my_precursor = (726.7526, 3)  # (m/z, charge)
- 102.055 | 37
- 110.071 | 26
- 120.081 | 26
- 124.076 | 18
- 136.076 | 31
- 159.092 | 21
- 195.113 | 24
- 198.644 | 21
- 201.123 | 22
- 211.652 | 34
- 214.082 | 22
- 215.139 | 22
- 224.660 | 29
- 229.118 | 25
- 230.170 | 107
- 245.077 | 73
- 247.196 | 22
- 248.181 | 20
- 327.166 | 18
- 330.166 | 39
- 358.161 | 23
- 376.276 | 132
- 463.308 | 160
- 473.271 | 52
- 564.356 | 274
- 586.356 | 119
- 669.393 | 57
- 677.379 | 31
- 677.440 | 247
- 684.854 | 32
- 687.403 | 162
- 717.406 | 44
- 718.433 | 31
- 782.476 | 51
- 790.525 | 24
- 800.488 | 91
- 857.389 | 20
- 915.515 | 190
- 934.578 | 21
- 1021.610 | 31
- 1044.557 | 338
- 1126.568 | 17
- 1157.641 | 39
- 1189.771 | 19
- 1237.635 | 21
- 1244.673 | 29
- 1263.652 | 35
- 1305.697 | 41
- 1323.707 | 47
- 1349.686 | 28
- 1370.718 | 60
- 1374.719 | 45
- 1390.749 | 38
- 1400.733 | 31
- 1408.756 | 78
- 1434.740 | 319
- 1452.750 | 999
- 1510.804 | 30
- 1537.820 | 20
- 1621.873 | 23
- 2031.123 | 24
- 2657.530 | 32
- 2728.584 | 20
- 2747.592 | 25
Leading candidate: [TMT6plex]-GWITIDEISGSIITSK[TMT6plex], probability 99%
PTMs: a TMT 6/10/11-plex tag on the N-terminus and a TMT 6/10/11-plex tag on K16
Monoisotopic mass: 2177.2349 Da
Precursor mass error: +0.5 ppm
Bond coverage: 13 of 15
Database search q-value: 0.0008
Source protein: Desmocollin-3 (DSC3, Q14574)
Species: Homo sapiens
Order not fixed by the main ion series: G1-W2, G10-S11
Peaks accounted for:
102.055  imm(E)
159.092  imm(W)
201.123  int(IS)
215.139  int(IT)
229.118  int(ID)
230.170  whole tag
245.077  int(DE)
330.166  int(TID)
358.161  int(IDE)
376.276  y1
463.308  y2
473.271  b2
564.356  y3
586.356  b3
669.393  b4-H2O
677.440  y4
687.403  b4
782.476  b5-H2O
790.525  y5
800.488  b5
915.515  b6
934.578  y7
1021.610  y8
1044.557  b7
1157.641  b8
1244.673  b9
1370.718  b11-H2O

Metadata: The biological material was derived from Homo sapiens. Sample details: material: esophageal biopsy; multiplexed: Barrett's esophagus, paired adjacent normal and non-Barrett's control biopsies. Digestion: trypsin. Run on Q Exactive HF-X. Fragment m/z values are singly charged equivalents where a charge could be assigned, and as recorded otherwise.